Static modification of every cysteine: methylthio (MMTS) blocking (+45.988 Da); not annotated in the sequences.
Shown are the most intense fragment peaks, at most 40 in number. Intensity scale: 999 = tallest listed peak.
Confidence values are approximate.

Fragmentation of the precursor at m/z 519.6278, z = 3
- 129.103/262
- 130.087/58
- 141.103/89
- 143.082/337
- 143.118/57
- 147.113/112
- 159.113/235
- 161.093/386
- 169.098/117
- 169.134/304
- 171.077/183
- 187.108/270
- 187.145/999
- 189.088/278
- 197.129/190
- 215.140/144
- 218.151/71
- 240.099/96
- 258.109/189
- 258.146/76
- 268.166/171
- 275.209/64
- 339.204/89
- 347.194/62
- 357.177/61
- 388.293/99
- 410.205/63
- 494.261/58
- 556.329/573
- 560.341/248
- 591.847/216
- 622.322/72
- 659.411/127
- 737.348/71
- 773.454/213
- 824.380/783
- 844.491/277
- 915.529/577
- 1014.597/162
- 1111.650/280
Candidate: STSVAPVAANVGDLKK
Estimated probability: 99%
Intensity explained: 72%; Bonds covered: 12 of 15; Precursor neutral mass: 1555.862 Da
Peaks accounted for:
915.529  y9
556.329  y11^2
161.093  a2
143.082  internal-AA
169.134  internal-PV-CO
1111.650  y11
189.088  b2
844.491  y8
187.108  internal-SV
129.103  y1-H2O
560.341  y5
159.113  internal-SV-CO
591.847  y12^2
773.454  y7
197.129  internal-PV
258.109  b3-H2O
171.077  b2-H2O
268.166  internal-VAP
1014.597  y10
659.411  y6
169.098  internal-AP
147.113  y1
388.293  y3
339.204  internal-APVA
141.103  internal-AP-CO
258.146  internal-SVA
275.209  y2
357.177  b4-H2O
130.087  y1-NH3

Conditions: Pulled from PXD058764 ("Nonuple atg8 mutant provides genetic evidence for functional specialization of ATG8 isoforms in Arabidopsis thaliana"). The sample analysed here came from Arabidopsis thaliana. Conditions of this sample: strain: Col-0; material: seedlings, 7-day-old; extract: streptavidin pull-down of biotinylated proteins, on-bead trypsin digest. Enzyme used for proteolysis: trypsin. Measured on Orbitrap Exploris 480 (HCD).